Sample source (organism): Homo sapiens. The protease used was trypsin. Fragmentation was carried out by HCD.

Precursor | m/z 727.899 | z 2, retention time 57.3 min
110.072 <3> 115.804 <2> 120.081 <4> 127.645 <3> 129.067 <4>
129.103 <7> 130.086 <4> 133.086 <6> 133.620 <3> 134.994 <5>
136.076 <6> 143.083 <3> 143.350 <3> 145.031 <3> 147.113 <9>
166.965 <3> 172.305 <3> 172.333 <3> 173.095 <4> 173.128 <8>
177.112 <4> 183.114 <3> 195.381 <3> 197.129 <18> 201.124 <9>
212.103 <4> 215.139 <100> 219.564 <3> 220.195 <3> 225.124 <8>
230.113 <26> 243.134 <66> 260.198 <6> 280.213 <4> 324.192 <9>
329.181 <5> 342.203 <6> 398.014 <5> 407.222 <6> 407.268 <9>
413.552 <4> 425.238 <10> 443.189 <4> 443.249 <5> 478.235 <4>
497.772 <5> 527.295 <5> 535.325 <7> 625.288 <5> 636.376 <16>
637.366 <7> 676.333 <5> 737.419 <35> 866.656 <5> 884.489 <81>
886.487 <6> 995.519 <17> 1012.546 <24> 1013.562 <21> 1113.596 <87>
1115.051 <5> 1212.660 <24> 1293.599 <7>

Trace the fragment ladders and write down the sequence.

A neutral mass of 1453.783 Da follows from the precursor at m/z 727.899 with charge 2+.

The y series is read from the C-terminus and starts from water plus a proton (19.018):
y1 147.113: +128.095 = K
y2 260.198: +113.085 = L/I
y3 407.268: +147.070 = F
y4 535.325: +128.057 = Q
y5 636.376: +101.051 = T
y6 737.419: +101.043 = T
y7 884.489: +147.070 = F
y8 1012.546: +128.057 = Q
y9 1113.596: +101.050 = T
y10 1212.660: +99.064 = V
The last y ion falls 242.13 short of MH+, which corresponds to a gap, perhaps E + L/I, or K + N

Starting from a proton (1.007), the b series reads from the N-terminus:
b2 243.134: +242.127 = a gap, perhaps E + L/I, or K + N
b3 342.203: +99.069 = V
b4 443.249: +101.046 = T

Together the steps give {242.127}VTQFTTQFLK, with each open stretch written as its mass. L = Leu or Ile.

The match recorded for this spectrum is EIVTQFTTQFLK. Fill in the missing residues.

242.127 Da is EI, whose residues add up to 242.127.
The whole peptide comes to 1453.782 Da, against 1453.783 measured.

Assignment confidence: 0.99
Assignments:
* 215.139 = a2
* 1113.596 = y9
* 884.489 = y7
* 243.134 = b2
* 737.419 = y6
* 230.113 = internal TQ
* 1012.546 = y8
* 1212.660 = y10
* 995.519 = y8-NH3
* 636.376 = y5
* 425.238 = b4-H2O
* 147.113 = y1
* 324.192 = b3-H2O
* 201.124 = internal VT
* 407.268 = y3
* 225.124 = b2-H2O
* 173.128 = internal VT-CO
* 535.325 = y4
* 129.103 = y1-H2O
* 342.203 = b3
* 260.198 = y2
* 443.249 = b4
* 329.181 = internal VTQ
* 497.772 = y8-H2O++
* 130.086 = y1-NH3
* 212.103 = internal TQ-H2O
* 120.081 = immonium F
* 183.114 = internal VT-H2O